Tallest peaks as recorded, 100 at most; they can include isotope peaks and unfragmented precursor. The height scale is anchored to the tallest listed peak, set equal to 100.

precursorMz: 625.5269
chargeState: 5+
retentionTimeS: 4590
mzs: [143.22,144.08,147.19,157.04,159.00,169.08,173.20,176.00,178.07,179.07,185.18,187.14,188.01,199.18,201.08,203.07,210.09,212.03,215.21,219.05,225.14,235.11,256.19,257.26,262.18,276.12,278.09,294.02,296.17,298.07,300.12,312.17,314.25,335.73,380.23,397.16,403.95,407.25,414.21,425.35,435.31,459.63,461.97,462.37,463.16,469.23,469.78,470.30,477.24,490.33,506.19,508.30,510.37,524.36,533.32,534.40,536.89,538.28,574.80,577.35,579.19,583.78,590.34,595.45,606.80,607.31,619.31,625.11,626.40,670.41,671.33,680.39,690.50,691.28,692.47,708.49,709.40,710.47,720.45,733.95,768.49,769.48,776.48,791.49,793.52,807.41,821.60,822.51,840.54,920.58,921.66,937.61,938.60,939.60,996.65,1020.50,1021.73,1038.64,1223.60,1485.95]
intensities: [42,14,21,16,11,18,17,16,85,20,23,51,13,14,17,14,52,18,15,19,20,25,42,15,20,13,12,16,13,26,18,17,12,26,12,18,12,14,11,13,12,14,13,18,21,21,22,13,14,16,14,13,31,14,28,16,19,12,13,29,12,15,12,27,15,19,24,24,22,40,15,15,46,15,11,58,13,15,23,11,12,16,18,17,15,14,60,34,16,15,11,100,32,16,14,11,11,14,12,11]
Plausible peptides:
* LLSH(+57.02)SLLVTLAC(+57.02)HHPSDFTPAVHASLDK 55%
* (+57.02)-LLSHSLLVTLAC(+57.02)HHPSDFTPAVHASLDK 35%
Ions assigned (first sequence):
y1: 147.19
y2: 262.18
y4: 462.37
y5: 533.32
y6: 670.41
y6++: 335.73
y7: 769.48
y8: 840.54
y9: 937.61
y10: 1038.64
b3: 314.25
b4: 508.30
b5: 595.45
b6: 708.49
b7: 821.60
b9: 1021.73
b4-H2O: 490.33
b5-H2O: 577.35
b6-H2O: 690.50
a7: 793.52
b8 or y9-NH3: 920.58
y6 isotope: 671.33
b6 isotope: 709.40
b7 isotope: 822.51
y9 isotope: 938.60

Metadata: The digesting enzyme was trypsin. Fragment ions were generated by HCD. MS2 resolution: low (0.5 m/z tolerance).